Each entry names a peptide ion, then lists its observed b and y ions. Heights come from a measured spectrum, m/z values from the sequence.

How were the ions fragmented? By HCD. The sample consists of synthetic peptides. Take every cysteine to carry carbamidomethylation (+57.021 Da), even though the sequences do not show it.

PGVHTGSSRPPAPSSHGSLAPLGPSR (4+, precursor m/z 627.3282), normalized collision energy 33
155.08 : 12 = b2
175.12 : 4 = y1
180.11 : 1 = y3++
254.15 : 5 = b3
265.16 : 1 = y5++
313.68 : 35 = y6++
349.20 : 3 = y7++
359.20 : 8 = y3
391.21 : 8 = b4
416.23 : 24 = y4
440.23 : 5 = b9++
492.26 : 4 = b5
518.26 : 8 = b16+++
529.31 : 13 = y5
537.27 : 33 = b17+++
546.30 : 3 = y11++
549.28 : 1 = b6
566.28 : 63 = b18+++
572.80 : 5 = b12++
603.97 : 16 = b19+++
626.36 : 100 = y6
627.65 : 11 = b20+++
636.31 : 2 = b7
664.84 : 5 = b14++
672.35 : 6 = y21+++
681.86 : 2 = y14++
697.40 : 26 = y7
706.03 : 11 = y22+++
708.35 : 17 = b15++
723.34 : 2 = b8
751.72 : 8 = y23+++
776.88 : 3 = b16++
803.75 : 2 = y25+++
805.40 : 4 = b17++
810.48 : 9 = y8
814.43 : 9 = y17++
848.91 : 8 = b18++
879.44 : 2 = b9
897.52 : 8 = y9
905.45 : 4 = b19++
940.97 : 6 = b20++
954.54 : 14 = y10
1008.02 : 1 = y21++
1058.55 : 3 = y22++

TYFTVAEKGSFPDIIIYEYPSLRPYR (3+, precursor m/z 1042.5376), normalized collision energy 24
175.12 : 8 = y1
265.12 : 29 = b2
412.19 : 16 = b3
435.24 : 9 = y3
513.23 : 17 = b4
526.29 : 26 = y8++
612.30 : 12 = b5
683.34 : 10 = b6
812.38 : 13 = b7
835.43 : 15 = b15++
841.97 : 14 = y13++
940.48 : 10 = b8
948.01 : 9 = y15++
997.50 : 11 = b9
1065.06 : 19 = y17++
1084.53 : 13 = b10
1093.57 : 100 = y18++
1157.62 : 37 = y19++
1222.14 : 30 = y20++
1257.66 : 48 = y21++

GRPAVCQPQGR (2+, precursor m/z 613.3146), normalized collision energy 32
175.12 : 10 = y1
214.13 : 57 = b2
232.14 : 5 = y2
433.72 : 4 = b8++
457.25 : 11 = y4
481.29 : 8 = b5
506.75 : 36 = y9++
585.31 : 6 = y5
745.34 : 15 = y6
769.38 : 25 = b7
844.41 : 13 = y7
915.45 : 6 = y8
994.49 : 7 = b9
1012.50 : 100 = y9
1051.51 : 9 = b10

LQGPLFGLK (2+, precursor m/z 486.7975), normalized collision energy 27
147.11 : 3 = y1
242.15 : 35 = b2
260.20 : 1 = y2
299.17 : 5 = b3
317.22 : 6 = y3
337.72 : 2 = y6++
366.23 : 1 = y7++
430.26 : 6 = y8++
464.29 : 6 = y4
577.37 : 1 = y5
674.42 : 7 = y6
731.45 : 100 = y7
859.50 : 9 = y8

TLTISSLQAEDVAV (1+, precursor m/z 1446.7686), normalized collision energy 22
731.36 : 22 = y7
844.48 : 38 = b8
915.51 : 27 = b9
1044.56 : 41 = b10
1159.58 : 69 = b11
1258.65 : 100 = b12
1329.69 : 47 = b13

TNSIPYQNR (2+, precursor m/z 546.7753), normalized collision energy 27
175.12 : 1 = y1
216.10 : 14 = b2
289.16 : 1 = y2
303.13 : 19 = b3
339.17 : 7 = y5++
395.71 : 1 = y6++
416.21 : 2 = b4
417.22 : 1 = y3
580.28 : 2 = y4
677.34 : 100 = y5
790.42 : 5 = y6
877.45 : 17 = y7

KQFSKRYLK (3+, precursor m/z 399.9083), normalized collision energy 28
147.11 : 37 = y1
388.23 : 33 = b6++
397.75 : 12 = y6++
471.28 : 45 = y7++
526.31 : 73 = b8++
535.31 : 100 = y8++
794.49 : 20 = y6

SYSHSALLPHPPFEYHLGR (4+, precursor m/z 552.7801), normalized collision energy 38
175.12 : 16 = y1
232.14 : 19 = y2
241.65 : 20 = y4++
251.10 : 10 = b2
323.18 : 11 = y5++
338.13 : 1 = b3
340.18 : 1 = y8+++
345.22 : 44 = y3
372.53 : 8 = y9+++
387.70 : 2 = y6++
450.56 : 2 = y11+++
461.23 : 12 = y7++
475.19 : 6 = b4
482.28 : 29 = y4
509.76 : 53 = y8++
547.27 : 3 = b10++
558.29 : 100 = y9++
562.23 : 8 = b5
626.81 : 3 = y10++
633.26 : 23 = b6
645.35 : 30 = y5
746.35 : 32 = b7
774.39 : 27 = y6
782.38 : 1 = b14++
859.43 : 20 = b8
867.46 : 1 = y15++
921.46 : 29 = y7
956.48 : 1 = b9
1018.51 : 40 = y8
1093.54 : 3 = b10
1115.56 : 34 = y9
1252.62 : 3 = y10
1349.67 : 3 = y11

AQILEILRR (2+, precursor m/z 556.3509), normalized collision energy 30
175.12 : 70 = y1
200.10 : 100 = b2
313.19 : 35 = b3
400.26 : 10 = y6++
426.27 : 4 = b4
444.30 : 5 = y3
456.80 : 20 = y7++
557.39 : 7 = y4
686.43 : 14 = y5
799.51 : 20 = y6
912.60 : 13 = y7
937.58 : 54 = b8

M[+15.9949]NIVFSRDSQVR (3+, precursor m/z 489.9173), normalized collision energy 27
175.12 : 3 = y1
262.09 : 13 = b2
274.19 : 1 = y2
375.17 : 12 = b3
380.71 : 1 = y6++
402.25 : 1 = y3
424.22 : 9 = y7++
474.24 : 1 = b4
489.28 : 4 = y4
497.76 : 60 = y8++
547.29 : 100 = y9++
603.83 : 43 = y10++
660.85 : 23 = y11++

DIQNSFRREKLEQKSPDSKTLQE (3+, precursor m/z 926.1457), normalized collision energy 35
148.06 : 47 = y1
229.12 : 61 = b2
276.12 : 58 = y2
357.18 : 40 = b3
509.26 : 13 = b8++
558.25 : 15 = b5
637.83 : 23 = b10++
694.38 : 16 = b11++
705.38 : 11 = y6
758.90 : 80 = b12++
822.93 : 42 = b13++
861.42 : 33 = b7
886.97 : 100 = b14++
930.49 : 36 = b15++

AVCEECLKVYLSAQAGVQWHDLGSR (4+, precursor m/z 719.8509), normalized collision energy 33
171.11 : 61 = b2
175.12 : 72 = y1
319.17 : 35 = y3
331.14 : 23 = b3
342.67 : 21 = y6++
432.26 : 87 = y4
435.71 : 23 = y7++
495.72 : 14 = b8++
547.28 : 80 = y5
549.28 : 19 = y9++
577.79 : 44 = y10++
613.31 : 51 = y11++
677.34 : 20 = y12++
684.34 : 100 = y6
756.37 : 41 = y14++
812.91 : 27 = y15++
849.42 : 20 = y22+++
870.42 : 91 = y7
894.44 : 32 = y16++
902.76 : 26 = y23+++
943.98 : 26 = y17++
998.48 : 91 = y8
1089.51 : 36 = b9
1097.55 : 19 = y9
1154.57 : 77 = y10
1225.61 : 60 = y11
1353.64 : 17 = y23++

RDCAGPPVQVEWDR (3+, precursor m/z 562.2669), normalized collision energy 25
175.12 : 6 = y1
216.59 : 1 = b3++
252.11 : 3 = b4++
272.14 : 1 = b2
280.62 : 9 = b5++
290.15 : 4 = y2
303.14 : 2 = y4++
329.14 : 69 = b6++
352.67 : 4 = y5++
377.67 : 48 = b7++
416.70 : 6 = y6++
427.20 : 17 = b8++
432.17 : 2 = b3
476.23 : 20 = y3
491.23 : 17 = b9++
503.20 : 7 = b4
514.76 : 2 = y8++
540.77 : 10 = b10++
560.22 : 100 = b5
563.29 : 19 = y9++
591.80 : 2 = y10++
605.27 : 38 = y4
657.28 : 9 = b6
698.33 : 1 = b12++
704.34 : 51 = y5
832.39 : 51 = y6
853.40 : 30 = b8
931.46 : 8 = y7
981.46 : 13 = b9
1028.52 : 19 = y8
1080.53 : 1 = b10
1125.57 : 1 = y9
1209.57 : 1 = b11

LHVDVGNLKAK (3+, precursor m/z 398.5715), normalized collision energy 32
147.11 : 25 = y1
173.63 : 2 = y3++
218.15 : 34 = y2
230.17 : 5 = y4++
251.15 : 100 = b2
287.19 : 3 = y5++
315.70 : 6 = y6++
346.24 : 37 = y3
350.22 : 21 = b3
365.23 : 12 = y7++
422.75 : 5 = y8++
459.33 : 43 = y4
465.25 : 63 = b4
472.28 : 5 = y9++
540.81 : 3 = y10++
564.31 : 13 = b5
573.37 : 15 = y5
621.34 : 11 = b6
630.39 : 44 = y6
729.46 : 13 = y7
735.38 : 12 = b7
844.49 : 23 = y8